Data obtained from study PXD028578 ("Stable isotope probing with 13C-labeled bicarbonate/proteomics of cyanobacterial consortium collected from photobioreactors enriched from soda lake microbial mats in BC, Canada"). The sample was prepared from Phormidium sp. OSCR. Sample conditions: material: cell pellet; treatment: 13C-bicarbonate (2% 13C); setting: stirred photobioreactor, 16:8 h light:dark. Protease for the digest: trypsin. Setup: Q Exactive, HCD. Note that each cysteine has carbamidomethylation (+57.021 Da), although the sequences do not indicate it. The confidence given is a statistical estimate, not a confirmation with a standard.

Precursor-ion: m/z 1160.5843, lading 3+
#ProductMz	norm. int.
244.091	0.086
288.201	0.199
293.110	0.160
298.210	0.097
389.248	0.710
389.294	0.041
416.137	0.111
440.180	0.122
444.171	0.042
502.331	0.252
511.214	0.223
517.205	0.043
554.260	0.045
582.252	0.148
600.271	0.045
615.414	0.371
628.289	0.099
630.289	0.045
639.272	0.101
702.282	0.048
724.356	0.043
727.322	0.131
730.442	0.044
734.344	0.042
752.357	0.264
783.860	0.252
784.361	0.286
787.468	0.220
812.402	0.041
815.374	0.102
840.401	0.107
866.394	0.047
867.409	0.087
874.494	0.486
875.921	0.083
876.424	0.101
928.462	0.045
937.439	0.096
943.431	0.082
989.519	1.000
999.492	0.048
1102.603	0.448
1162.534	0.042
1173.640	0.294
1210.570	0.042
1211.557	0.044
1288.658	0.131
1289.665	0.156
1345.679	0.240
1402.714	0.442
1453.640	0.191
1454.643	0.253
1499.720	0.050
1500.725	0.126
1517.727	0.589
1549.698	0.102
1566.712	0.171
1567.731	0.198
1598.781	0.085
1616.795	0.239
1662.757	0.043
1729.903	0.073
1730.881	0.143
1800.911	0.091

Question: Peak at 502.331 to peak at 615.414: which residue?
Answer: gap=113.083; residue=leucine or isoleucine (L/I); residue mass=113.084

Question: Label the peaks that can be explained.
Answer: y2 +IR = 288.201; y3 +T = 389.248; y4 +L = 502.331; y5 +L = 615.414; y6 +D = 730.442; y7 +G = 787.468; y8 +S = 874.494; y9 +D = 989.519; y16 = 1616.795; y17 +L = 1729.903; y18 +A = 1800.911; b2 +YE = 293.110; b3 +F = 440.180; b4 +A = 511.214; b5 +A = 582.252; b6 +G = 639.272; b7 +L = 752.357; b8 +N = 866.394; b9 +A = 937.439; b13 = 1453.640; b14 +I = 1566.712; y16-H2O = 1598.781; b7-H2O = 734.344; b14-NH3 = 1549.698; b15-NH3 = 1662.757; a5 = 554.260; int DQ = 244.091; int IIA = 298.210; int CLDQ = 517.205; b13 isotope = 1454.643

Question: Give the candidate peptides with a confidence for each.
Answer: YEFAAGLNACLDQIIALIDGGDAVDSGDLLTIR
Confidence: very high, 99%

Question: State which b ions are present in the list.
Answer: b2, b3, b4, b5, b6, b7, b8, b9, b13 and b14.

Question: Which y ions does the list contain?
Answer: y2, y3, y4, y5, y6, y7, y8, y9, y16, y17 and y18.

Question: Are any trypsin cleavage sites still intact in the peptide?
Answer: No missed cleavages.

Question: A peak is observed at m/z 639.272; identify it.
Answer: Peak m/z 639.272 -> b6: the first 6 residues (YEFAAG), charge 1+.